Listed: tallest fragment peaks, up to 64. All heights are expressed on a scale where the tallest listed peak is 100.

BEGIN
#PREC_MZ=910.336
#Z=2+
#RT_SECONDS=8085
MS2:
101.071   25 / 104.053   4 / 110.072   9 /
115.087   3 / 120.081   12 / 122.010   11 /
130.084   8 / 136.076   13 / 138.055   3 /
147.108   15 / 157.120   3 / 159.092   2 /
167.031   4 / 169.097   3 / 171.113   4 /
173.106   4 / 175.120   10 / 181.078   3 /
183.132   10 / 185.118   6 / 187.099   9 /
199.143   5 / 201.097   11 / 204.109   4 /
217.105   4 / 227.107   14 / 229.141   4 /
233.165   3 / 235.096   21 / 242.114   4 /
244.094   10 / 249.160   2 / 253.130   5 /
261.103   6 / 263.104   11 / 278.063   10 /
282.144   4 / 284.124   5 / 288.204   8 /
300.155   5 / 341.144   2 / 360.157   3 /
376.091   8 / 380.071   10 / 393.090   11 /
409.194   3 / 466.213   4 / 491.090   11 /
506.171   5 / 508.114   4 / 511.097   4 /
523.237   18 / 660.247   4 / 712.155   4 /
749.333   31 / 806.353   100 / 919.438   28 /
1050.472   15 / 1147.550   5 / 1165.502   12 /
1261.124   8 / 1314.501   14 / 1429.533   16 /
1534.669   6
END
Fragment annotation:
409.194,y(3)
466.213,y(4)
523.237,y(5)
749.333,y(7)
806.353,y(8)
919.438,y(9)
1050.472,y(10)
1165.502,y(11)
1314.501,y(12)
1429.533,y(13)
506.171,b(4)
130.084,y(1)-NH3
235.096,a(2)
171.113,internal IG
244.094,internal QD
278.063,internal C(+45.99)Q
284.124,internal GPE
341.144,internal GPEG
360.157,internal DMI
393.090,internal C(+45.99)QD
508.114,internal QDC(+45.99)D
511.097,internal DC(+45.99)DM
101.071,immonium Q
104.053,immonium M
Best hit: IC(+45.99)QDC(+45.99)DMIGPEGGC(+45.99)LK - 99%
Chemical formula: C70H118N18O24S7
Intensity explained: 58%
Backbone bonds with an ion: 10 of 15
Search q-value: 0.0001
Protein's organism: Gallus gallus
Residues the ladder does not order: I1-Q3, P10-E11, C14-K16

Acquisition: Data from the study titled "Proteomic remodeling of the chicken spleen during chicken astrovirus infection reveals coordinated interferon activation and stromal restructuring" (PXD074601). The sample material stems from Gallus gallus. Sample details: strain: specific-pathogen-free White Leghorn; material: spleen; time: 4 days post-infection. The digesting enzyme was trypsin. The spectra were recorded on Q Exactive.